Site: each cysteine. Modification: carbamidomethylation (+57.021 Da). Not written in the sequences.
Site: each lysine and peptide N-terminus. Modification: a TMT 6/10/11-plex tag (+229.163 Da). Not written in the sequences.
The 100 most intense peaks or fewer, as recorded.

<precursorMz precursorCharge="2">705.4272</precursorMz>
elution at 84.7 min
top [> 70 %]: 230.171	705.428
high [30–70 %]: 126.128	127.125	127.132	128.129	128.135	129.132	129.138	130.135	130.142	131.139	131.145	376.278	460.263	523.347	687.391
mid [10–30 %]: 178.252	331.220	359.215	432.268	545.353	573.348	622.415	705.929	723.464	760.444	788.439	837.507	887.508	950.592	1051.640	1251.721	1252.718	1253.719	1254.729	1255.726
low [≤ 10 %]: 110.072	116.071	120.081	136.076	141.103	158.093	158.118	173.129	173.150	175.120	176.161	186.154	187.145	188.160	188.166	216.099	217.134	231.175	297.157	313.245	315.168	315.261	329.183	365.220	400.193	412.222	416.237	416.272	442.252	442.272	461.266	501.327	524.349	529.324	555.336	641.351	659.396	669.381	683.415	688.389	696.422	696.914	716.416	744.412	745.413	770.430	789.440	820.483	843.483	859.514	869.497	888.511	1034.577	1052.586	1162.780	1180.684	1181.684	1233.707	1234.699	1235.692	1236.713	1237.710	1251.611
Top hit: ETINTVFK - 99%
Chemical formula: C59[13C]8H110N12[15N]2O18
Calculated monoisotopic mass: 1408.8332 Da
Explained intensity: 81%
Bond coverage: 7 of 7
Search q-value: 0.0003
Protein: Acriflavin resistance protein (Dhaf_4520, B8FWM3)
Neutral mass: 1408.840 Da
Order not shown by the fragments: none
Assigned peaks:
m/z 705.428: p++
m/z 230.171: whole tag
m/z 131.139: reporter
m/z 130.135: reporter
m/z 129.132: reporter
m/z 130.142: reporter
m/z 131.145: reporter
m/z 129.138: reporter
m/z 128.129: reporter
m/z 126.128: reporter
m/z 127.132: reporter
m/z 523.347: y2
m/z 127.125: reporter
m/z 460.263: b2
m/z 128.135: reporter
m/z 687.391: b4
m/z 376.278: y1
m/z 359.215: b1
m/z 788.439: b5
m/z 887.508: b6
m/z 837.507: y5
m/z 331.220: a1
m/z 705.929: p++ isotope
m/z 1051.640: y7
m/z 573.348: b3
m/z 622.415: y3
m/z 723.464: y4
m/z 760.444: a5
m/z 545.353: a3
m/z 950.592: y6
m/z 432.268: a2
m/z 770.430: b5-H2O
m/z 696.914: p-NH3++
m/z 869.497: b6-H2O
m/z 859.514: a6
m/z 1034.577: b7
m/z 696.422: p-H2O++
m/z 442.252: b2-H2O
m/z 659.396: a4
m/z 820.483: y5-NH3
m/z 789.440: b5 isotope
m/z 216.099: NT internal
m/z 231.175: whole tag isotope
m/z 555.336: b3-H2O
m/z 120.081: imm F
m/z 888.511: b6 isotope
m/z 329.183: TIN internal
m/z 461.266: b2 isotope
m/z 669.381: b4-H2O
m/z 524.349: y2 isotope
m/z 688.389: b4 isotope
m/z 315.168: NTV internal
m/z 297.157: NTV-H2O internal

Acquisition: Species of origin: Desulfitobacterium hafniense DCB-2. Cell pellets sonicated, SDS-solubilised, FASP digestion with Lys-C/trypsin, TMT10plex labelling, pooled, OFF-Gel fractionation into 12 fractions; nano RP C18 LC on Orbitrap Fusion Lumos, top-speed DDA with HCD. Proteins were subjected to digestion with trypsin. Which instrument and fragmentation? Orbitrap Fusion Lumos and HCD.